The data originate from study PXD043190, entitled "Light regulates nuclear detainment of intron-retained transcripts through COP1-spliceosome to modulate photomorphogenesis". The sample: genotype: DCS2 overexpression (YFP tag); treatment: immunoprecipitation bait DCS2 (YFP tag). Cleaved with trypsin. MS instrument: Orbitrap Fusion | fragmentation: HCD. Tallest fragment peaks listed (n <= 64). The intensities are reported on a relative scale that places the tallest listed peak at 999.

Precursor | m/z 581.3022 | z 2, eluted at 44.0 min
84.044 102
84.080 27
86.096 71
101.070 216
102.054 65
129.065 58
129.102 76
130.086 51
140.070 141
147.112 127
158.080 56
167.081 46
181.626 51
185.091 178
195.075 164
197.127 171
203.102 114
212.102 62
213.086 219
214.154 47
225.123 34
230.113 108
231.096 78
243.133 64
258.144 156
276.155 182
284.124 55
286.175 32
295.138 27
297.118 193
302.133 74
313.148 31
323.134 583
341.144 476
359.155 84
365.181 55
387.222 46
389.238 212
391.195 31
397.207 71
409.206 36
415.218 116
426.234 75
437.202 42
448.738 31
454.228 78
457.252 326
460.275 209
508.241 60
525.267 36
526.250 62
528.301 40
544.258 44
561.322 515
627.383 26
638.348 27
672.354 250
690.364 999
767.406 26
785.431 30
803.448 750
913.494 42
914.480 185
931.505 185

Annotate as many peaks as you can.
y1 (147.112); y2 (276.155); y3 (389.238); y4 (460.275); y5 (561.322); y6 (690.364); y7 (803.448); y8 (931.505); b2 (231.096); b3 (359.155); y1-H2O (129.102); y1-NH3 (130.086); y2-H2O (258.144); y6-H2O (672.354); y7-H2O (785.431); y8-H2O (913.494); y8-NH3 (914.480); y8-H2O(2+) (457.252); b2-H2O (213.086); b3-H2O (341.144); b4-H2O (454.228); a1 (102.054); a2 (203.102); int TQ-H2O (212.102); int IE-H2O (225.123); int TQ (230.113); int IE (243.133); int ETA-H2O (284.124); int TAL (286.175); int ETA (302.133); int IETA (415.218); E-H2O immonium (84.044); K-NH3 immonium (84.080); L/I immonium (86.096); Q immonium (101.070)

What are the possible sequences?
ETQIETALEK (confidence 99%)